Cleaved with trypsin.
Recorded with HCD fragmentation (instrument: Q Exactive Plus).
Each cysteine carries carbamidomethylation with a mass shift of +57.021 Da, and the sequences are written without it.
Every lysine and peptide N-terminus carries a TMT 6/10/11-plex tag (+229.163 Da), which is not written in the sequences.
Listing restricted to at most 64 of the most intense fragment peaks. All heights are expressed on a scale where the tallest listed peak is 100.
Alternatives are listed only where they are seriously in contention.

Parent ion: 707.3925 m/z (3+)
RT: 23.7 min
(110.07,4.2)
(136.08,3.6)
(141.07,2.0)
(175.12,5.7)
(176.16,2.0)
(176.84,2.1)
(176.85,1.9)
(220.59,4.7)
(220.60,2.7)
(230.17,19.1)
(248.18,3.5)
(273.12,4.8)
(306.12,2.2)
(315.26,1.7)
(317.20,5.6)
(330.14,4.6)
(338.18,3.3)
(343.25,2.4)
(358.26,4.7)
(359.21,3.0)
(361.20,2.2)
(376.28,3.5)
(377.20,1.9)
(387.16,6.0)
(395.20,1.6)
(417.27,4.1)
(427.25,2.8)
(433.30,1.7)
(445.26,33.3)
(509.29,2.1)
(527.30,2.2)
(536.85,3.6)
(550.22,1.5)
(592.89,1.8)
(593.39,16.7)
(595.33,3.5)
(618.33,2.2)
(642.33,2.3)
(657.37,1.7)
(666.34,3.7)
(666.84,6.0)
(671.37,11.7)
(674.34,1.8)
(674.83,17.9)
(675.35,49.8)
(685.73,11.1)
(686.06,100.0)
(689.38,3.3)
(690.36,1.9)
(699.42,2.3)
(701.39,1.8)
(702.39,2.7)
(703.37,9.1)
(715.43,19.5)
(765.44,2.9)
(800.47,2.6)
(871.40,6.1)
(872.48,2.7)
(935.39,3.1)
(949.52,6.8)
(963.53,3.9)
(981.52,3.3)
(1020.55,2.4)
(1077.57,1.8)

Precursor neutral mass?
The m/z less the proton mass (1.00728), all multiplied by 3, is 2119.156 Da.

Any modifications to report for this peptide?
Yes, the peptide is modified: oxidation on M1.

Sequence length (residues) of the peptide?
14 residues long.

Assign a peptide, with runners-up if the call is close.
{"M(ox)VDDNDLKPGGAGK": "firm"}

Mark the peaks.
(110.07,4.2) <n/a>
(136.08,3.6) <n/a>
(141.07,2.0) <n/a>
(175.12,5.7) <n/a>
(176.16,2.0) <n/a>
(176.84,2.1) <n/a>
(176.85,1.9) <n/a>
(220.59,4.7) <n/a>
(220.60,2.7) <n/a>
(230.17,19.1) <cleaved tag>
(248.18,3.5) <n/a>
(273.12,4.8) <n/a>
(306.12,2.2) <n/a>
(315.26,1.7) <n/a>
(317.20,5.6) <n/a>
(330.14,4.6) <n/a>
(338.18,3.3) <n/a>
(343.25,2.4) <n/a>
(358.26,4.7) <y1-H2O>
(359.21,3.0) <n/a>
(361.20,2.2) <n/a>
(376.28,3.5) <y1>
(377.20,1.9) <b1>
(387.16,6.0) <n/a>
(395.20,1.6) <n/a>
(417.27,4.1) <n/a>
(427.25,2.8) <n/a>
(433.30,1.7) <y2>
(445.26,33.3) <n/a>
(509.29,2.1) <n/a>
(527.30,2.2) <b3-CH4SO>
(536.85,3.6) <y7^2>
(550.22,1.5) <n/a>
(592.89,1.8) <n/a>
(593.39,16.7) <y8^2>
(595.33,3.5) <n/a>
(618.33,2.2) <n/a>
(642.33,2.3) <b4-CH4SO>
(657.37,1.7) <n/a>
(666.34,3.7) <n/a>
(666.84,6.0) <n/a>
(671.37,11.7) <n/a>
(674.34,1.8) <n/a>
(674.83,17.9) <n/a>
(675.35,49.8) <n/a>
(685.73,11.1) <n/a>
(686.06,100.0) <p-CH4SO^3>
(689.38,3.3) <n/a>
(690.36,1.9) <n/a>
(699.42,2.3) <n/a>
(701.39,1.8) <p-H2O^3>
(702.39,2.7) <n/a>
(703.37,9.1) <b8^2>
(715.43,19.5) <y6>
(765.44,2.9) <y11^2>
(800.47,2.6) <n/a>
(871.40,6.1) <b6-CH4SO>
(872.48,2.7) <y13^2>
(935.39,3.1) <b6>
(949.52,6.8) <n/a>
(963.53,3.9) <n/a>
(981.52,3.3) <n/a>
(1020.55,2.4) <n/a>
(1077.57,1.8) <n/a>

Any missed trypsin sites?
No.

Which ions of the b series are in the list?
b1, b6 and b8.

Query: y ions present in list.
y1, y2, y6, y7, y8, y11 and y13.